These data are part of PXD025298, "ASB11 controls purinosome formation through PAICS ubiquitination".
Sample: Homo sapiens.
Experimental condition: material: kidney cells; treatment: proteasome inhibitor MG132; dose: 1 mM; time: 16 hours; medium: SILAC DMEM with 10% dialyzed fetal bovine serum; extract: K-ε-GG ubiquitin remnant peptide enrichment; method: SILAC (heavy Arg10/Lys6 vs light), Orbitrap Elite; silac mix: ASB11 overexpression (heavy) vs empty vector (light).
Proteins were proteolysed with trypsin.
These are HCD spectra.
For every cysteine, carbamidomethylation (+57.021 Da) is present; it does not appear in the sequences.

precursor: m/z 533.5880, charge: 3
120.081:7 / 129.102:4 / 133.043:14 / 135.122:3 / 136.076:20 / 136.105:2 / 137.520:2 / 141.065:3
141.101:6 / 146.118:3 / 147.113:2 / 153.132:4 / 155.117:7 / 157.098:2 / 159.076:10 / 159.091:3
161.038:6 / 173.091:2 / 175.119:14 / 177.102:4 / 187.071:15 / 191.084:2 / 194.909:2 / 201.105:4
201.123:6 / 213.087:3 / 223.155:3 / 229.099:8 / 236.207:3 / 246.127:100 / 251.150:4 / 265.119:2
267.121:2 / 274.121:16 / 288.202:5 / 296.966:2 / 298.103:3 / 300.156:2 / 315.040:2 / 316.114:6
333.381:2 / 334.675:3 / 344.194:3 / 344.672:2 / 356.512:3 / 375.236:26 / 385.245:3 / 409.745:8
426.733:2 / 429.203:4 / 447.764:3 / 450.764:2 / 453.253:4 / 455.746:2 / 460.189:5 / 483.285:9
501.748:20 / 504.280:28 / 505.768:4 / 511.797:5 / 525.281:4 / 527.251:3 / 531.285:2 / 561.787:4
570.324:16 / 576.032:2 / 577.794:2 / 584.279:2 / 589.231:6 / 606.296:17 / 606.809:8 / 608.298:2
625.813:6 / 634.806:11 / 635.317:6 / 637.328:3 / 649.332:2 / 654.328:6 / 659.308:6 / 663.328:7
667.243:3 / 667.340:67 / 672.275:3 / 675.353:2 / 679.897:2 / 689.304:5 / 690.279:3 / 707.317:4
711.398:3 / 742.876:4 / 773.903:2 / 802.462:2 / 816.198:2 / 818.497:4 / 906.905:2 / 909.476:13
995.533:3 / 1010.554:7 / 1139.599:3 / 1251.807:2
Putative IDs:
1. CIGEETK(gg)YESIR, near certain
Mods: a diglycine remnant of ubiquitin on K7
Theoretical neutral mass: 1597.7406 Da
Error: +1.0 ppm
Cleavages seen: 10 of 11
Species: Homo sapiens
Precursor neutral mass: 1597.742 Da
Residues whose order the peaks leave open: C1-I2
Assignments:
mz,ion
175.119,y1
288.202,y2
375.236,y3
504.280,y4
667.340,y5
909.476,y6
1010.554,y7
505.768,y7²⁺
1139.599,y8
634.806,y9²⁺
663.328,y10²⁺
274.121,b2
460.189,b4
589.231,b5
690.279,b6
649.332,y5-H2O
561.787,y8-NH3²⁺
625.813,y9-H2O²⁺
654.328,y10-H2O²⁺
672.275,b6-H2O
133.043,a1
246.127,a2
159.076,internal-GE-CO
187.071,internal-GE
201.123,internal-SI
298.103,internal-GEE-H2O
300.156,internal-IGE
316.114,internal-GEE
344.194,internal-TK(gg)
429.203,internal-IGEE
136.076,immonium Y
635.317,y9²⁺ iso1